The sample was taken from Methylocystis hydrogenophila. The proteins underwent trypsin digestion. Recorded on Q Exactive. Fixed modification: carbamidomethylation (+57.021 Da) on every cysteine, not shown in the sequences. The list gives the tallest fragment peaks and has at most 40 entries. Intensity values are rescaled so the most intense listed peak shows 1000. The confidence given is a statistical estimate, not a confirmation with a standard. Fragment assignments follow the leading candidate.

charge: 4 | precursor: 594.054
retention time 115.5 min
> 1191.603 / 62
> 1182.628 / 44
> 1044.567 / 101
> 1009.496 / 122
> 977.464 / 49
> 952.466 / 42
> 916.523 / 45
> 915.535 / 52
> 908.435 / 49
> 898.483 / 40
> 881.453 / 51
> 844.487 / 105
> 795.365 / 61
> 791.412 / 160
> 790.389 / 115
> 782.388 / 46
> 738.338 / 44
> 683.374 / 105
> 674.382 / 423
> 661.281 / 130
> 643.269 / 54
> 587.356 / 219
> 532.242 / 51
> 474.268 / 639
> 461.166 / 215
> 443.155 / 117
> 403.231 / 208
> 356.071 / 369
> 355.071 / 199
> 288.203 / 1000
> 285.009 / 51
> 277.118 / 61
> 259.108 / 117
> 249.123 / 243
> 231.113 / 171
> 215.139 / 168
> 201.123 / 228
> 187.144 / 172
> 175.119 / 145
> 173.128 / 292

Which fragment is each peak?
{"y2": 288.20, "y4": 474.27, "y6": 674.38, "int. VT-CO": 173.13, "a2": 249.12, "int. VT": 201.12, "y5": 587.36, "b4-H2O": 461.17, "y3": 403.23, "int. TL-CO": 187.14, "int. TL": 215.14, "y15^2": 791.41, "y1": 175.12, "b6-H2O": 661.28, "b2-H2O": 259.11, "y13^2": 683.37, "y8": 844.49, "y10": 1044.57, "b2": 277.12, "y9": 915.54, "y17^2": 898.48}

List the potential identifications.
EFSDVTLTDIAHEAGISLADLR
Match confidence: 0.99
Other contenders: none

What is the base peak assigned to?
The ion observed at m/z 288.203 is y2. It represents the last 2 residues (LR), charge 1+.

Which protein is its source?
TetR family transcriptional regulator (F7D13_00850, A0ABX6EDA6, Methylocystis rosea), residues 22 to 43; number of other genes with the same peptide: 1.

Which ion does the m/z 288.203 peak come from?
m/z 288.203, ion y2, the last 2 residues (LR), charge 1+.

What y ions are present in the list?
y1, y2, y3, y4, y5, y6, y8, y9, y10, y13, y15 and y17.